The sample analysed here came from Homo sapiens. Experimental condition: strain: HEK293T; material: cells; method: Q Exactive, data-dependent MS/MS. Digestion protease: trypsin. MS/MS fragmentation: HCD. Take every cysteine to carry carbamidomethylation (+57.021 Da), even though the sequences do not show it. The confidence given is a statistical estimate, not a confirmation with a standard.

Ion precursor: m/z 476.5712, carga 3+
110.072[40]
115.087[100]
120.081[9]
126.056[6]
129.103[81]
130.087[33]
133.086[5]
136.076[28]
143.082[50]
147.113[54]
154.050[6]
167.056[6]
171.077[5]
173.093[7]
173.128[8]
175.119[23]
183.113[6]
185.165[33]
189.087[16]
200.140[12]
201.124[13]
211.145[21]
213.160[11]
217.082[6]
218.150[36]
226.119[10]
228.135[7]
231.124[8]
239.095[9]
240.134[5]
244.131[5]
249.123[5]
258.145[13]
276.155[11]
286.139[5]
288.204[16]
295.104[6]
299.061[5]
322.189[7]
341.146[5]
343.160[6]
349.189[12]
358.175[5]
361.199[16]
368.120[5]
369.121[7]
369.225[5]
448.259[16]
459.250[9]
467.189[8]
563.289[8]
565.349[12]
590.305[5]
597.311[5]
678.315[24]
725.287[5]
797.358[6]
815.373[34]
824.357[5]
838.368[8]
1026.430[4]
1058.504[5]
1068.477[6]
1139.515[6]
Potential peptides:
1. [Carbamyl]-VINDKHDDVMAK, probability 0.99
Calculated mass: 1426.6875 Da
Share of listed intensity explained: 59%
Bonds covered: 9 of 11
Protein match: 26S proteasome non-ATPase regulatory subunit 1 (PSMD1, Q99460)
Organism: Homo sapiens
Ions assigned: imm(H) 110.07, a1 115.09, y1-H2O 129.10, y1-NH3 130.09, b1 143.08, y1 147.11, y2-H2O 200.14, y2-NH3 201.12, y2 218.15, internal-IN 228.14, internal-DK 244.13, internal-IND 343.16, y3 349.19, internal-NDK 358.18, internal-HDD 368.12, y4 448.26, internal-HDDV 467.19, y5 563.29, y6 678.32, y7-H2O 797.36, y7 815.37, y9 1058.50